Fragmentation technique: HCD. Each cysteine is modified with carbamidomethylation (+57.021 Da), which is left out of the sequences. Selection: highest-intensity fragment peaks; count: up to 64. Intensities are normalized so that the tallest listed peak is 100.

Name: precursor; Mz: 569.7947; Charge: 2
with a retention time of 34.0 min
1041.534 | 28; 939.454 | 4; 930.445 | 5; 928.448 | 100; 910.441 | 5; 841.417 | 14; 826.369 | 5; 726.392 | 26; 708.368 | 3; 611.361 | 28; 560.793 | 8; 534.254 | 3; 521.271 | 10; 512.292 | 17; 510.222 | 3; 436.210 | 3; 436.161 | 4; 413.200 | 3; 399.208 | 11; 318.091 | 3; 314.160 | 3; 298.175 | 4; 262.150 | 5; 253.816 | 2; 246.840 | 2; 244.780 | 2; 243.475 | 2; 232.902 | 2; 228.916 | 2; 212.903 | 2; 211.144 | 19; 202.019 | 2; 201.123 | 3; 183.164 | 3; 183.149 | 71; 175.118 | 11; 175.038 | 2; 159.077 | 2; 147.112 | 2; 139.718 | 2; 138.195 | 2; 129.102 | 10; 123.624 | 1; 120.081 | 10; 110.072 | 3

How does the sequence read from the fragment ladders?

The precursor, m/z 569.7947 with charge state 2+, has neutral mass 1137.575 Da.

Starting from water plus a proton (19.018), the y series reads from the C-terminus:
y1 175.118: +156.100 = R
y2 262.150: +87.032 = S
y3 399.208: +137.058 = H
y4 512.292: +113.084 = L/I
y5 611.361: +99.069 = V
y6 726.392: +115.031 = D
y7 841.417: +115.025 = D
y8 928.448: +87.031 = S
y9 1041.534: +113.086 = L/I
MH+ exceeds the last y ion by 97.05, corresponding to P

b series, N-terminal residue first, counted from a proton (1.007):
b2 211.144: +210.137 = possibly L/I + P (order not shown)
b3 298.175: +87.031 = S
b4 413.200: +115.025 = D

For the matched peptide, PLSDDVIHSR, the calculated mass is 1137.578 Da. The masses do not tell L from I, so that choice is not read from the ladders.

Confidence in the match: secure, 99%
Ions assigned: 110.072 -> imm. H, 175.118 -> y1, 183.149 -> a2, 201.123 -> int. LS, 211.144 -> b2, 262.150 -> y2, 298.175 -> b3, 318.091 -> int. SDD, 399.208 -> y3, 413.200 -> b4, 510.222 -> b5-H2O, 512.292 -> y4, 521.271 -> y9++, 560.793 -> prec-H2O++, 611.361 -> y5, 726.392 -> y6, 841.417 -> y7, 910.441 -> y8-H2O, 928.448 -> y8, 1041.534 -> y9